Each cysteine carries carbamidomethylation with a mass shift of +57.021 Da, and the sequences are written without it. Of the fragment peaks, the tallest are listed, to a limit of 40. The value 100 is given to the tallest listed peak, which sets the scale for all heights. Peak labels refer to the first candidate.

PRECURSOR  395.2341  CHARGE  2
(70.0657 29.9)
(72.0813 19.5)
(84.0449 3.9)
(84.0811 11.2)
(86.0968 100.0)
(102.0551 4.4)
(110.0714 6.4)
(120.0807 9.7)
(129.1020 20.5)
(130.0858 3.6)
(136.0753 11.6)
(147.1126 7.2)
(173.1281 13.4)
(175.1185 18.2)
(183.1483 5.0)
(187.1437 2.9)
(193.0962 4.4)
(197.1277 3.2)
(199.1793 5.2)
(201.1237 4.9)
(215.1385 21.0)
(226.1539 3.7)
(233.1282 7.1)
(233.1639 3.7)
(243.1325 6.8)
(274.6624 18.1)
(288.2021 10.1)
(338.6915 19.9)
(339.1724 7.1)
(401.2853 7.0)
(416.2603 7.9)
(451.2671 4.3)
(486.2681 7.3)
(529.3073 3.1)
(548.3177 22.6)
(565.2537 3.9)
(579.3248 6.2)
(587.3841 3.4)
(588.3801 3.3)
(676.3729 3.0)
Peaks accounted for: 175.1185 = y1 +R, 288.2021 = y2 +I, 416.2603 = y4 +AG, 579.3248 = y5 +Y, 676.3729 = y6 +P, 338.6915 = y6^2+, 183.1483 = a2, 70.0657 = imm. P, 86.0968 = imm. L/I, 136.0753 = imm. Y
Candidate peptides:
1) IPYAGIR, probability 99%
Modifications: none; Molecular formula: C37H60N10O9; Intensity explained: 47%; Bond coverage: 5 of 6; Observed mass: 788.454 Da

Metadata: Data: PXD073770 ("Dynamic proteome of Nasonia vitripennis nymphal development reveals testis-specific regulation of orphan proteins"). Sample species: Nasonia vitripennis. The digesting enzyme was trypsin. Measurements were performed with Q Exactive HF as the instrument.